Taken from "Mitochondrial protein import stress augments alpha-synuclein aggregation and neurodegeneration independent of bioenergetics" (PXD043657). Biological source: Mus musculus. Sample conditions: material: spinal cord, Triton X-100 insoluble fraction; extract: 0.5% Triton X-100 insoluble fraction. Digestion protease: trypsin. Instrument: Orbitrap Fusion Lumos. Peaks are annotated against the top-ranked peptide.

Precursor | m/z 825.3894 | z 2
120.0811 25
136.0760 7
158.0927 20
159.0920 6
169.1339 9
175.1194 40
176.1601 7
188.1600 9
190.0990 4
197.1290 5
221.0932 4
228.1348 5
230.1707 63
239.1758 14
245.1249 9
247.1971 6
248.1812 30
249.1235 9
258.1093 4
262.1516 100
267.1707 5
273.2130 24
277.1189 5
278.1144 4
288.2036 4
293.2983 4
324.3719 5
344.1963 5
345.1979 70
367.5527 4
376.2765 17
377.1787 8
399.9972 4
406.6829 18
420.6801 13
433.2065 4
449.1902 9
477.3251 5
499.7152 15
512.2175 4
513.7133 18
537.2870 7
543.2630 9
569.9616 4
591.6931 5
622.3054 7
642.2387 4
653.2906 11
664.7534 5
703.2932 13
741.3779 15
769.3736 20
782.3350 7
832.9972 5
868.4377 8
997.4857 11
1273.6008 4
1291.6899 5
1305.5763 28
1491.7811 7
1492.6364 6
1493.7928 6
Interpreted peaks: 120.0811 (immonium F), 136.0760 (immonium Y), 158.0927 (y1-NH3), 175.1194 (y1), 221.0932 (internal GY), 230.1707 (intact tag), 245.1249 (y2-NH3), 249.1235 (internal EF-CO), 262.1516 (y2), 277.1189 (internal EF), 278.1144 (internal GYG), 345.1979 (b1), 377.1787 (y3), 433.2065 (internal GFVE), 537.2870 (a3), 622.3054 (b4), 653.2906 (y5), 741.3779 (a5), 769.3736 (b5), 782.3350 (y6), 868.4377 (b6), 997.4857 (b7), 1273.6008 (b9), 1305.5763 (y11)
Potential peptides:
1. [TMT6plex]-N[Deamidated]GYGFVEFEDSR, probability 99%
Mass error: +4.3 ppm
Cleavages seen: 8 of 11
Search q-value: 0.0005
Protein: Serine/arginine-rich splicing factor 6 (Srsf6, Q3TWW8)
Order not fixed by the main ion series: G2-G4, F8-E9